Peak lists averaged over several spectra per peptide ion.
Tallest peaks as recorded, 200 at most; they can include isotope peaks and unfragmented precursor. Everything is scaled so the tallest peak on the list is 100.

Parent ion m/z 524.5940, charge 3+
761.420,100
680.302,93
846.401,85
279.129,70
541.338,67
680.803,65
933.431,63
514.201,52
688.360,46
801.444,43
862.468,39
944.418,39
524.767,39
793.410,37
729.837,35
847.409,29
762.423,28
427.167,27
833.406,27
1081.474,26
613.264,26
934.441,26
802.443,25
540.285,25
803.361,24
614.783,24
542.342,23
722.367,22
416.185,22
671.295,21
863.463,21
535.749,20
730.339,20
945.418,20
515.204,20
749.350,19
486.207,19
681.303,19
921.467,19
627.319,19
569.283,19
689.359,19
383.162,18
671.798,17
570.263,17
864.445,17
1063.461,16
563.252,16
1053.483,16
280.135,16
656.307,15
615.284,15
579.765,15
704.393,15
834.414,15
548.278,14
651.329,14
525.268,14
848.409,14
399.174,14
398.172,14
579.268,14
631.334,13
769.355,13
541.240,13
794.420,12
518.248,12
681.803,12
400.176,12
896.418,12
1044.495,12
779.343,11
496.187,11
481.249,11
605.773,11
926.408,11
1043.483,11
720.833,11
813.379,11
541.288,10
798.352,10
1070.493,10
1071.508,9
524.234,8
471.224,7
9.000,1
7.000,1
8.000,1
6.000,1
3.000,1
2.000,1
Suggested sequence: LVMASHSPSVFHPY
Confidence: confident
Could also be: none close
Mods: none
Elemental formula: C73H106N18O19S
Cleavages seen: 11 of 13
Labelled peaks: 680.302 is y12++, 846.401 is y7, 279.129 is y2, 680.803 is y12++ 13C, 933.431 is y8, 729.837 is y13++, 847.409 is y7 13C, 427.167 is int MASH, 934.441 is y8 13C, 614.783 is y11++, 416.185 is y3, 671.295 is y12-H2O++, 535.749 is y9++, 730.339 is y13++ 13C, 749.350 is y6, 681.303 is y12++ 13C2, 383.162 is int ASHS, 671.798 is y12-H2O++ 13C, 570.263 is y10-H2O++, 563.252 is y4, 280.135 is y2 13C, 615.284 is y11++ 13C, 579.765 is y10++ 13C, 848.409 is y7 13C2, 398.172 is y3-H2O, 579.268 is y10++, 681.803 is y12++ 13C3, 481.249 is int VFHP, 605.773 is y11-H2O++, 720.833 is y13-H2O++, 1070.493 is y9, 1071.508 is y9 13C, 471.224 is int SVFH

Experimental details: The sample material stems from Zea mays. Fragmentation method: CID.